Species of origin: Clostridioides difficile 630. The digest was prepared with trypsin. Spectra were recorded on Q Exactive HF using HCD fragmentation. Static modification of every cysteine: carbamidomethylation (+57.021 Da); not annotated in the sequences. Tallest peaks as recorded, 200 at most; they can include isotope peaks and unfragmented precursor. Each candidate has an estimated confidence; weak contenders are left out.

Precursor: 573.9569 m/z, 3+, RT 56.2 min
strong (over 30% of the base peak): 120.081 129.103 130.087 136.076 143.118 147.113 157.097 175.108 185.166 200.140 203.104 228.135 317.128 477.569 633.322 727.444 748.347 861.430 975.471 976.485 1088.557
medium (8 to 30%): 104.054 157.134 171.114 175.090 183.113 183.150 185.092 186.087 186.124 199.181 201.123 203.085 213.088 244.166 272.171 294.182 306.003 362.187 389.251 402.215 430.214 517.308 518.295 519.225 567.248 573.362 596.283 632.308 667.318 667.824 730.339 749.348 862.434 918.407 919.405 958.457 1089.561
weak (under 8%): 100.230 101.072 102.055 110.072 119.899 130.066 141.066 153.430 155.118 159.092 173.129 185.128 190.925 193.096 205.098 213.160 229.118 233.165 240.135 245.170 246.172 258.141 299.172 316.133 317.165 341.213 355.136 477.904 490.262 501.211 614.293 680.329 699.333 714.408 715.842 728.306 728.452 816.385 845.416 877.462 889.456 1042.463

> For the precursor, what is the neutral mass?
(m/z − 1.00728) × 3 = 1718.849 Da.

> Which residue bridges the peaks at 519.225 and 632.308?
Spacing 113.083 -> leucine or isoleucine (L/I), residue mass 113.084.

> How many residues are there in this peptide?
The peptide is 16 residues long.

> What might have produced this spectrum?
TTMANIINIDDEGGKK - secure, 99%

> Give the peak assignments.
748.35 y7+, 129.10 y1-H2O+, 130.09 y1-NH3+, 975.47 y9+, 175.11 a2+, 633.32 y6+, 1088.56 y10+, 203.10 b2+, 317.13 internal-MAN, 861.43 y8+, 147.11 y1+, 185.09 b2-H2O+, 749.35 y7+ 13C, 1089.56 y10+ 13C, 389.25 y4+, 104.05 imm(M), 518.30 y5+, 632.31 b6+, 519.23 b5+, 958.46 y9-NH3+, 862.43 y8+ 13C, 430.21 internal-MANI, 730.34 y7-H2O+, 102.06 imm(E), 299.17 internal-ANI, 501.21 b5-H2O+, 317.17 y6++, 614.29 b6-H2O+, 316.13 b3-H2O+

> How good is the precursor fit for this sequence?
theoretical_mz=573.9576; error=-1.2 ppm.